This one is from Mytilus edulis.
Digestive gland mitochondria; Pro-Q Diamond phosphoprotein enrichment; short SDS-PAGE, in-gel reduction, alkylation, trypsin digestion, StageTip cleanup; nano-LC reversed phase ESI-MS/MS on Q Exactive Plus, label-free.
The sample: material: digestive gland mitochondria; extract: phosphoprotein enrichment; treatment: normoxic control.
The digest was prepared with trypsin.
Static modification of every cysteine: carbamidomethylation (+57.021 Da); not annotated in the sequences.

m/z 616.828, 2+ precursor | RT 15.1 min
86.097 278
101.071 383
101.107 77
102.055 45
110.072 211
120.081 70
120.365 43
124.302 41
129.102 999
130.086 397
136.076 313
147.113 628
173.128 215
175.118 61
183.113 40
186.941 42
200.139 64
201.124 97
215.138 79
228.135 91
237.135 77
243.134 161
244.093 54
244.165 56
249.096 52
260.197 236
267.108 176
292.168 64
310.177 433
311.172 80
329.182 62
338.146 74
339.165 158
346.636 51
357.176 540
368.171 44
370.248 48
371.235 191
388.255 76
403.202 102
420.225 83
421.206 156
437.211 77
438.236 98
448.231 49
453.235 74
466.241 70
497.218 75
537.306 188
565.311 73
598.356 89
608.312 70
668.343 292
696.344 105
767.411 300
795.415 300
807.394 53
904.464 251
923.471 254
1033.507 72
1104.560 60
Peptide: KAEHVMVQYK
ID confidence: near certain
Modified residues: none; Elemental formula: C55H89N15O15S; Explained intensity: 71%; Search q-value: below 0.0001; Organism: Mytilus edulis; Precursor neutral mass: 1231.641 Da
Labelled peaks: 101.071 immonium Q; 101.107 a1; 102.055 immonium E; 110.072 immonium H; 129.102 y1-H2O; 130.086 y1-NH3; 136.076 immonium Y; 147.113 y1; 183.113 b2-NH3; 200.139 b2; 228.135 int VQ; 237.135 int HV; 249.096 int EH-H2O; 267.108 int EH; 292.168 y2-H2O; 310.177 y2; 311.172 b3-H2O; 329.182 b3; 338.146 int AEH; 420.225 y3-H2O; 421.206 y3-NH3; 437.211 int AEHV; 438.236 y3; 448.231 b4-H2O; 453.235 b8-H2O++; 466.241 b4; 497.218 int EHVM; 537.306 y4; 565.311 b5; 608.312 prec-NH3++; 668.343 y5; 696.344 b6; 767.411 y6; 795.415 b7; 904.464 y7; 923.471 b8; 1033.507 y8; 1104.560 y9